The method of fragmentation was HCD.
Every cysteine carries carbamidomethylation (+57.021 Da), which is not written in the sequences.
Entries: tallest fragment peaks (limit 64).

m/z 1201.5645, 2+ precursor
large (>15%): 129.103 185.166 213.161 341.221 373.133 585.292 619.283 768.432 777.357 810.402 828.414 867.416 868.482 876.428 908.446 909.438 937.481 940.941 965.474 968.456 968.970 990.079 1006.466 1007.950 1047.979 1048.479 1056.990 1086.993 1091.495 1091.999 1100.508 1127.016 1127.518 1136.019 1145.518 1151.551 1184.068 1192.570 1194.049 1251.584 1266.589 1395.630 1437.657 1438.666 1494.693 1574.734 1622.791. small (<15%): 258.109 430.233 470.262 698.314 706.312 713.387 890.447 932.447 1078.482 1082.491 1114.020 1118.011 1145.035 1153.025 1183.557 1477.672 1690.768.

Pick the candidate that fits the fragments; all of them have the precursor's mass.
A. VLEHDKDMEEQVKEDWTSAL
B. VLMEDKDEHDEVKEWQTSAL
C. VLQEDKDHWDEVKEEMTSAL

C, that is, VLQEDKDHWDEVKEEMTSAL. Matching the b and y ions to the spectrum gives 6 for A, 5 for B and 24 for C.

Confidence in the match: 99%
What each peak is: {"1136.019": "b19++", "1494.693": "b12+", "1192.570": "prec-H2O++", "828.414": "b7+", "908.446": "y8+", "1127.518": "b19-NH3++", "1266.589": "b10+", "1056.990": "b17++", "940.941": "b15++", "1006.466": "b16++", "965.474": "b8+", "1100.508": "b18++", "1048.479": "b17-NH3++", "909.438": "y15++", "1395.630": "b11+", "1127.016": "b19-H2O++", "1151.551": "b9+", "1091.999": "b18-NH3++", "1574.734": "y13+", "341.221": "b3+", "1086.993": "y18-NH3++", "1622.791": "b13+", "585.292": "b5+", "185.166": "a2+", "876.428": "b14++", "1091.495": "b18-H2O++", "213.161": "b2+", "867.416": "b14-H2O++", "1047.979": "b17-H2O++", "810.402": "b7-H2O+", "1438.666": "y12+ isotope", "1251.584": "y11+", "1437.657": "y12+", "937.481": "a8+", "258.109": "int. QE", "470.262": "b4+", "890.447": "y8-H2O+", "698.314": "b11++", "713.387": "b6+", "1477.672": "b12-NH3+"}